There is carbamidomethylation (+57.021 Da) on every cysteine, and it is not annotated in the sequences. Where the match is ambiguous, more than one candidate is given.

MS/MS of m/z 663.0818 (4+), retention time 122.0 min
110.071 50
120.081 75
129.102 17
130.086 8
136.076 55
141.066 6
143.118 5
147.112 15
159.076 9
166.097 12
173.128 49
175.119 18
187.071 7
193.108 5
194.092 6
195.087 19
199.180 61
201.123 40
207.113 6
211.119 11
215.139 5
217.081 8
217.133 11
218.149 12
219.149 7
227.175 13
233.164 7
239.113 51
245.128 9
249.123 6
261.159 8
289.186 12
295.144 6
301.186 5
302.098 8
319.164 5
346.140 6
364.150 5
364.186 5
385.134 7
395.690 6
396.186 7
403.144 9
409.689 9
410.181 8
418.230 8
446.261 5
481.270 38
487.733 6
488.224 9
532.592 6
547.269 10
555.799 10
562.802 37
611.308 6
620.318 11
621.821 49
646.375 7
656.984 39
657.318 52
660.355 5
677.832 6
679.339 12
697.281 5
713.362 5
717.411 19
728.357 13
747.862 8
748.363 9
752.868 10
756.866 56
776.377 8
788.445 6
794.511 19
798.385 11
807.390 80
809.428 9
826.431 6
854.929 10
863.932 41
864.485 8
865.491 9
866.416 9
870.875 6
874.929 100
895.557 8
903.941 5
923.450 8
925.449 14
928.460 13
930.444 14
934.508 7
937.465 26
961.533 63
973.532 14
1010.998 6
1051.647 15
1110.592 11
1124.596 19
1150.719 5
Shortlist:
1. LIGEDTFFLTGTDEHGQKIEEAAK	99%
Modified residues: none | Elemental formula: C117H181N29O41 | Monoisotopic mass: 2648.2970 Da | Mass error: +0.4 ppm | Explained intensity: 42% | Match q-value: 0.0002
Fragment annotation: 110.071 imm. H; 120.081 imm. F; 129.102 y1-H2O; 130.086 y1-NH3; 147.112 y1; 199.180 a2; 201.123 y2-NH3; 218.149 y2; 227.175 b2; 289.186 y3; 302.098 internal GED; 346.140 internal DTF-H2O; 364.150 internal DTF; 403.144 internal GEDT; 418.230 y4; 547.269 y5; 555.799 y10(2+); 611.308 b6-H2O; 620.318 y11(2+); 660.355 y6; 677.832 y12(2+); 728.357 y13(2+); 747.862 y14-H2O(2+); 748.363 y14-H2O(2+) M+1; 756.866 y14(2+); 776.377 b7; 788.445 y7; 798.385 y15-H2O(2+); 807.390 y15(2+); 854.929 y16-H2O(2+); 863.932 y16(2+); 923.450 b8; 928.460 y17-H2O(2+); 937.465 y17(2+); 973.532 y9; 1010.998 y18(2+); 1110.592 y10

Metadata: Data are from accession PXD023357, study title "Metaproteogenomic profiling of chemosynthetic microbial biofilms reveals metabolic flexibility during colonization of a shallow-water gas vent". Proteins extracted in Laemmli buffer with DTT, sonication, 95 °C, then urea; SDS-PAGE in-gel tryptic digest; label-free nanoLC-MS/MS on C18 with Q Exactive HF, data-dependent top-20 HCD; X!Tandem search against metagenomes. The sample: organism: microbial mat metagenome (Epsilon- and Gammaproteobacteria); material: filamentous microbial biofilm; setting: shallow-water marine gas vent, about 3 m depth; extract: total protein, Laemmli buffer and urea, in-gel trypsin digest; method: label-free nanoLC-MS/MS, C18, Q Exactive HF, data-dependent acquisition. The protease used was trypsin.